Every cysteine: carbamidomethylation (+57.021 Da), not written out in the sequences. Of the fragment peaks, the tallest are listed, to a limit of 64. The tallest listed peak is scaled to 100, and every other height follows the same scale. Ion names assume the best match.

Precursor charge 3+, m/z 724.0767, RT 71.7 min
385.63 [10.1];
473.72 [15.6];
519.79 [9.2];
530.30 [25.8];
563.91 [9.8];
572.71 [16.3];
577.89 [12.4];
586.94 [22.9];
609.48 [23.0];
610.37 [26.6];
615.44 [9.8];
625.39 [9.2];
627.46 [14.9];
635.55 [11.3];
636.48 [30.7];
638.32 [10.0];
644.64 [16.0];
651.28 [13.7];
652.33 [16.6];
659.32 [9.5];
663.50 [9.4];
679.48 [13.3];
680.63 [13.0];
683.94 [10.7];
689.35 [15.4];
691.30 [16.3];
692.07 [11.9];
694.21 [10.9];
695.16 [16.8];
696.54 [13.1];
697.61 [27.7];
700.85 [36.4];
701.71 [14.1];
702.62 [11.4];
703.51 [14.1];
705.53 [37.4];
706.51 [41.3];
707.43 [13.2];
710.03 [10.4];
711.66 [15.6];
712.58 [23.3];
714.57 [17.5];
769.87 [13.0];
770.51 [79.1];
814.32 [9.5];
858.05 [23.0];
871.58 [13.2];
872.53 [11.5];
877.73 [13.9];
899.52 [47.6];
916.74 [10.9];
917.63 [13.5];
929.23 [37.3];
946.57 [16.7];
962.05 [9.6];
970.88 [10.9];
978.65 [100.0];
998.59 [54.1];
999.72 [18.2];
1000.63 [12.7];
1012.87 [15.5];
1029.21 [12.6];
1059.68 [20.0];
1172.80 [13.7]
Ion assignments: 530.30: b9++; 586.94: b10++; 636.48: b11++; 691.30: b6 or y12++; 700.85: b12++; 770.51: y7; 814.32: y14++; 871.58: y15++; 899.52: y8; 929.23: y16++; 946.57: b8; 978.65: y17++; 998.59: y9; 999.72: y9 isotope; 1012.87: b18++; 1029.21: y18++; 1059.68: b9; 1172.80: b10
Putative peptide: LTVDDFVRILVEPDNALLK [99%]
Error: +1.7 ppm; Explained intensity: 45%; Source protein: ATP-dependent protease ATPase subunit ClpY (clpY, P39778); Position in protein: 359-377

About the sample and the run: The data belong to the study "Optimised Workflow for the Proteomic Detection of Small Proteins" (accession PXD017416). organism=Bacillus subtilis subsp. subtilis str. 168. The sample was digested using trypsin. Fragmentation method: CID. Fragment masses are of low resolution, good to about 0.5 m/z.